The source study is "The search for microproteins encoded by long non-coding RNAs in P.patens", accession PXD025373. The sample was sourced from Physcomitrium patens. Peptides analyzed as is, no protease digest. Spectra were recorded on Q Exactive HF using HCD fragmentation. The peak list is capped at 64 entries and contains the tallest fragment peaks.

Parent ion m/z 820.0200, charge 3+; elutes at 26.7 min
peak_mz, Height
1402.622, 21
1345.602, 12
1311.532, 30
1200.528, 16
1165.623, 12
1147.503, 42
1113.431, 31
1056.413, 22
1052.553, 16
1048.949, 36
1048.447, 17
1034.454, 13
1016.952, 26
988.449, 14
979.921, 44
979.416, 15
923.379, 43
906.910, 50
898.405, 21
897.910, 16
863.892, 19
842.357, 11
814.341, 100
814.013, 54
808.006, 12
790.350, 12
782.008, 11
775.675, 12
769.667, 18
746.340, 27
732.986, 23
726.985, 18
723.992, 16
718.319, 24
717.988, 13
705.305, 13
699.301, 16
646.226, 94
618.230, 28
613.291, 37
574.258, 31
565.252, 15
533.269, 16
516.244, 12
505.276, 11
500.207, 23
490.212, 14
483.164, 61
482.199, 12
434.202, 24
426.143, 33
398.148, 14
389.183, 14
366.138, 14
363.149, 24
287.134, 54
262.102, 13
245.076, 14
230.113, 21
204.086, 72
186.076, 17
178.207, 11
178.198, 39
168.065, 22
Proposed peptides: {"[Acetyl]-MDHGYPANQGPTPAHNDIHTQD": "99%"}
Modified residues: acetylation on the N-terminus | Chemical formula: C103H148N32O37S | Share of listed intensity explained: 65% | Cleavages seen: 13 of 21 | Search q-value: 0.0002 | Source protein: GRAM domain-containing protein (LOC112274821, A0A2K1IMD1) | Protein positions: 1-22 | Species: Physcomitrium patens | Measured neutral mass: 2457.038 Da
Ion assignments: 230.11 internal-TQ, 245.08 y2-NH3, 262.10 y2, 363.15 y3, 389.18 internal-GYPA, 398.15 a3, 426.14 b3, 482.20 y4-H2O, 483.16 b4, 490.21 y8^2+, 500.21 y4, 565.25 y10-H2O^2+, 574.26 y10^2+, 613.29 y5, 618.23 a5, 646.23 b5, 723.99 y20^3+, 814.01 p-H2O^3+, 814.34 p-NH3^3+, 842.36 y7, 897.91 y17-H2O^2+, 898.41 y17-NH3^2+, 906.91 y17^2+, 923.38 b17^2+, 979.42 y8, 979.92 b18^2+, 988.45 y18^2+, 1016.95 y19^2+, 1048.45 b19^2+, 1048.95 b19^2+ isotope, 1056.41 b9, 1113.43 b10, 1147.50 y10, 1311.53 b12, 1345.60 y12, 1402.62 y13